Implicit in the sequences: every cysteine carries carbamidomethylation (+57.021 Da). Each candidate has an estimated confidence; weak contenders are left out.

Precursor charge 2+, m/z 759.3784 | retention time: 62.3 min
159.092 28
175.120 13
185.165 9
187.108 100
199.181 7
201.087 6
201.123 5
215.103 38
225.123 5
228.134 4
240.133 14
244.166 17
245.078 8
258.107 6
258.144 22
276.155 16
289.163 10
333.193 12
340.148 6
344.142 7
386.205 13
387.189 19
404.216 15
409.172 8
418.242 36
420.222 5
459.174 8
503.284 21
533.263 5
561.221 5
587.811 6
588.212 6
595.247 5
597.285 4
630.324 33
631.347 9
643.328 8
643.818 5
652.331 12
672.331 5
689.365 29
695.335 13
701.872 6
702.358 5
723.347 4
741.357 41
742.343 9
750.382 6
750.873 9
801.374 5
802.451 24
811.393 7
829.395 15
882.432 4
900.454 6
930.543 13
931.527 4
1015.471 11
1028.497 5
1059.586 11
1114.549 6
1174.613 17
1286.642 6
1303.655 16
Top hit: DVEDEKLWVQEK 99%
Elemental formula: C67H104N16O24
Share of listed intensity explained: 63%
Bond coverage: 10 of 11
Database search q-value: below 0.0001
Precursor neutral mass: 1516.742 Da
Annotation:
159.092: W immonium
187.108: a2
215.103: b2
228.134: internal VQ
245.078: internal ED
258.107: internal QE
258.144: y2-H2O
276.155: y2
344.142: b3
386.205: y3-H2O
387.189: y3-NH3
404.216: y3
459.174: b4
503.284: y4
587.811: y9++
588.212: b5
643.328: y10-H2O++
643.818: y10-NH3++
652.331: y10++
672.331: y5-NH3
689.365: y5
701.872: y11++
750.382: p-H2O++
750.873: p-NH3++
802.451: y6
811.393: b7-H2O
829.395: b7
930.543: y7
1015.471: b8
1059.586: y8
1114.549: b9
1174.613: y9
1286.642: y10-NH3
1303.655: y10

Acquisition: Material from Bombyx mori was analysed. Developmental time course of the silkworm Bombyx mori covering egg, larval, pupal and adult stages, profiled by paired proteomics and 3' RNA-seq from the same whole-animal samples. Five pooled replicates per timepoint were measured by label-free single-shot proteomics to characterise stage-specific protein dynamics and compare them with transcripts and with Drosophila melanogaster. Conditions of this sample: material: whole animal; time: pupa, day 3 post-pupation; stage: pupa. The peptides come from proteins digested with trypsin. The peptide ions were fragmented by HCD; the mass spectrometer was Orbitrap Exploris 480.